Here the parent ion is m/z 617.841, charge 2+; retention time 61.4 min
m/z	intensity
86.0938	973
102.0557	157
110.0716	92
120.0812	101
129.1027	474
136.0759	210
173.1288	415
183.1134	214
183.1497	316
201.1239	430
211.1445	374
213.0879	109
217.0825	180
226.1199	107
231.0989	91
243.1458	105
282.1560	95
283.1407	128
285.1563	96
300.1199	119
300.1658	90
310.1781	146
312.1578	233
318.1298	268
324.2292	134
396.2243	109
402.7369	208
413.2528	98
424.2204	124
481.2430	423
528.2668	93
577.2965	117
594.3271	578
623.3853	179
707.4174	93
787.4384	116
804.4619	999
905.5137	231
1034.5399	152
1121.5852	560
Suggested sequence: ISETPIIGNKY
Match confidence: secure, 99%
Explained intensity: 79%
Bond coverage: 9 of 10
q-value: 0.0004
From protein: Protein furry homolog-like (FRYL, O94915)
Protein's organism: Homo sapiens
Neutral mass: 1233.667 Da
Stretches of unproven order: K10-Y11
Labelled peaks:
86.0938	973	unknown
102.0557	157	immonium E
110.0716	92	unknown
120.0812	101	unknown
129.1027	474	unknown
136.0759	210	immonium Y
173.1288	415	a(2)
183.1134	214	b(2)-H2O
183.1497	316	internal-PI-CO
201.1239	430	b(2)
211.1445	374	internal-PI
213.0879	109	internal-ET-H2O
217.0825	180	internal-SE
226.1199	107	unknown
231.0989	91	internal-ET
243.1458	105	internal-NK
282.1560	95	unknown
283.1407	128	unknown
285.1563	96	internal-IGN
300.1199	119	internal-SET-H2O
300.1658	90	internal-GNK
310.1781	146	y(2)
312.1578	233	b(3)-H2O
318.1298	268	internal-SET
324.2292	134	internal-PII
396.2243	109	unknown
402.7369	208	y(7)++
413.2528	98	internal-IGNK
424.2204	124	y(3)
481.2430	423	y(4)
528.2668	93	b(5)
577.2965	117	y(5)-NH3
594.3271	578	y(5)
623.3853	179	internal-PIIGNK
707.4174	93	y(6)
787.4384	116	y(7)-NH3
804.4619	999	y(7)
905.5137	231	y(8)
1034.5399	152	y(9)
1121.5852	560	y(10)

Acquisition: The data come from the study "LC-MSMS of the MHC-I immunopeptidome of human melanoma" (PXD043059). Biological source: Homo sapiens. Sample conditions: extract: MHC class I immunoprecipitated peptides. No protease digestion was performed before the peptides were measured. Acquisition was done on orbitrap.